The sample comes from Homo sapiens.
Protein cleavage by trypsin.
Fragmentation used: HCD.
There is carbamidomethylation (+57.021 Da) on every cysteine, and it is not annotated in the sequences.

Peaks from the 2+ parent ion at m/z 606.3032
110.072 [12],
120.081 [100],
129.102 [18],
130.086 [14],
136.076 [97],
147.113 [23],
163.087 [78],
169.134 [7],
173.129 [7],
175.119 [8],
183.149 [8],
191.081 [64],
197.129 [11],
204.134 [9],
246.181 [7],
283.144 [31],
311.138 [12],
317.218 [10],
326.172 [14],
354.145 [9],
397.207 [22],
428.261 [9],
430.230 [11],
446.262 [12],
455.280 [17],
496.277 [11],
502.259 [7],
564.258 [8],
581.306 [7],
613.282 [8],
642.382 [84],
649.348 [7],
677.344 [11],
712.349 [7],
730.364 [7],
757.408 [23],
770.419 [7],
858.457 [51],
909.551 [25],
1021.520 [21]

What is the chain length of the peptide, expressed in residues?
It contains 10 residues.

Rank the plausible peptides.
[Carbamyl]-FYTDPVEAVK (0.99)

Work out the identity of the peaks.
- y1, 147.11
- y2, 246.18
- y3, 317.22
- y4, 446.26
- y6, 642.38
- y7, 757.41
- y8, 858.46
- y9, 1021.52
- b1, 191.08
- b2, 354.15
- y1-H2O, 129.10
- y1-NH3, 130.09
- y9-H2O^2, 502.26
- a1, 163.09
- int(PV-CO), 169.13
- int(PV), 197.13
- int(PVE), 326.17
- int(PVEA), 397.21
- int(PVEAV), 496.28
- imm F, 120.08
- imm Y, 136.08

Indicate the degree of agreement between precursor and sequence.
The theoretical value, m/z 606.3008, yields a relative error of +4.0 ppm.

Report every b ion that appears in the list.
b1 and b2.

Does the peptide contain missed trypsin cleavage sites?
Count: 0.